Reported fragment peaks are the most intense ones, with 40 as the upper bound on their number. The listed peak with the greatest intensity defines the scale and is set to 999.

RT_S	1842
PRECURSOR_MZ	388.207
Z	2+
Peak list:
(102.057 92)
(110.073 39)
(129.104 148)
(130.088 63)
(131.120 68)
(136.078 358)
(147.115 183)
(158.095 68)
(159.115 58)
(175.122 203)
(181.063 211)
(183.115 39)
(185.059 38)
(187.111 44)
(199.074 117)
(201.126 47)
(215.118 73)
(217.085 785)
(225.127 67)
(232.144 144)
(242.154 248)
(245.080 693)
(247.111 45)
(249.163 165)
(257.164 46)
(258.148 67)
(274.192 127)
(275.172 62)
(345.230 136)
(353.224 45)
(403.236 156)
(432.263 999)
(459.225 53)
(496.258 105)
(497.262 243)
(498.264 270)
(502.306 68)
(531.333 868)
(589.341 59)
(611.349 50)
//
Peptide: DEVSLGR
P(correct): 0.99
Lower-ranked matches: none in contention
Mods: none
Chemical formula: C31H54N10O13
Calculated monoisotopic mass: 774.3872 Da
Bond coverage: 5 of 6
Measured neutral mass: 774.399 Da
Residues the ladder does not order: D1-E2
Labelled peaks:
y(1): 175.122
y(2): 232.144
y(3): 345.230
y(4): 432.263
y(5): 531.333
b(2): 245.080
y(1)-NH3: 158.095
y(2)-NH3: 215.118
y(5)-H2O^2: 257.164
a(2): 217.085
internal-VS-CO: 159.115
internal-SL-H2O: 183.115
internal-VS: 187.111
internal-SL: 201.126
internal-SLG: 258.148
immonium E: 102.057
Another precursor seems to contribute: SNKEISVEVR (3+, m/z 387.55): y(2) 274.192, y(3) 403.236, b(4) 459.225, y(4) 502.306, y(5) 589.341

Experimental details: Recorded for this sample: material: bacterial cells; medium: meat simulation medium; time: exponential growth phase. Enzyme used for proteolysis: trypsin. Acquired on Q Exactive HF-X with HCD.